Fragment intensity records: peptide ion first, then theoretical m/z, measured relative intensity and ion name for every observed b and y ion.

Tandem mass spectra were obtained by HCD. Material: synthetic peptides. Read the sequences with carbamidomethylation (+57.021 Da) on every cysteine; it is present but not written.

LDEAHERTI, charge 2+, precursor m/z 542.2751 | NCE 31
BEGIN PEAKS
132.1019(130) y(1)
229.1183(999) b(2)
233.1496(110) y(2)
328.1797(859) y(5)++
358.1609(260) b(3)
363.6983(410) y(6)++
389.2507(420) y(3)
426.2039(110) b(7)++
428.2196(290) y(7)++
429.1980(220) b(4)
476.7278(140) b(8)++
485.7331(989) y(8)++
518.2933(969) y(4)
END PEAKS

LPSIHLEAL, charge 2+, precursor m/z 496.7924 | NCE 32
BEGIN PEAKS
132.1019(679) y(1)
203.1390(559) y(2)
211.1441(150) b(2)
274.6632(170) b(5)++
298.1761(80) b(3)
331.2052(40) b(6)++
332.1816(50) y(3)
395.7265(200) b(7)++
411.2602(20) b(4)
431.2451(190) b(8)++
440.2504(999) y(8)++
445.2657(40) y(4)
548.3191(649) b(5)
582.3246(270) y(5)
661.4032(100) b(6)
695.4086(70) y(6)
782.4407(320) y(7)
790.4457(180) b(7)
861.4828(170) b(8)
879.4935(500) y(8)
END PEAKS

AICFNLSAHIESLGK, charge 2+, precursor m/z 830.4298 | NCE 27
BEGIN PEAKS
147.1128(50) y(1)
185.1284(100) b(2)
204.1343(200) y(2)
317.2183(40) y(3)
345.1591(310) b(3)
404.2504(150) y(4)
492.2275(50) b(4)
533.2930(50) y(5)
606.2704(60) b(5)
646.3770(60) y(6)
658.3539(40) y(12)++
672.3243(30) b(12)++
719.3545(50) b(6)
738.3692(999) y(13)++
757.3770(90) b(14)++
783.4359(180) y(7)
794.9113(40) y(14)++
854.4730(140) y(8)
877.4236(100) b(8)
941.5051(450) y(9)
1014.4825(60) b(9)
1054.5891(160) y(10)
1168.6321(270) y(11)
1256.6093(140) b(11)
1315.7004(310) y(12)
1456.7253(50) b(13)
1475.7311(110) y(13)
END PEAKS

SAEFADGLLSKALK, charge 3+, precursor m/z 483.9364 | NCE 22
BEGIN PEAKS
147.1128(10) y(1)
159.0764(280) b(2)
288.1190(90) b(3)
415.2789(60) y(8)++
435.1874(20) b(4)
472.7924(80) y(9)++
508.3109(230) y(10)++
546.3610(30) y(5)
581.8452(480) y(11)++
646.3665(999) y(12)++
659.4450(40) y(6)
681.8850(90) y(13)++
829.5505(20) y(8)
944.5775(20) y(9)
1015.6146(20) y(10)
END PEAKS

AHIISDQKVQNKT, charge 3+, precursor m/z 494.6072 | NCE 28
BEGIN PEAKS
120.0655(100) y(1)
209.1033(999) b(2)
248.1605(70) y(2)
295.1689(30) y(5)++
319.1689(10) b(6)++
322.1874(470) b(3)
359.2163(50) y(6)++
362.2034(80) y(3)
383.1981(10) b(7)++
423.2456(290) y(7)++
435.2714(160) b(4)
447.2456(20) b(8)++
480.7591(40) y(8)++
490.2620(110) y(4)
496.7798(60) b(9)++
522.3035(50) b(5)
524.2751(190) y(9)++
560.8091(60) b(10)++
580.8171(410) y(10)++
589.3304(210) y(5)
617.8306(40) b(11)++
637.3591(869) y(11)++
681.8781(50) b(12)++
717.4254(60) y(6)
765.3890(80) b(7)
845.4839(20) y(7)
893.4839(20) b(8)
1047.5430(110) y(9)
1160.6270(10) y(10)
END PEAKS

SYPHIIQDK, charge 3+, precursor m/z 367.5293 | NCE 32
BEGIN PEAKS
147.1128(489) y(1)
251.1026(64) b(2)
262.1397(436) y(2)
377.2163(999) y(6)++
390.1983(276) y(3)
425.7427(234) y(7)++
503.2824(542) y(4)
616.3665(617) y(5)
753.4254(234) y(6)
END PEAKS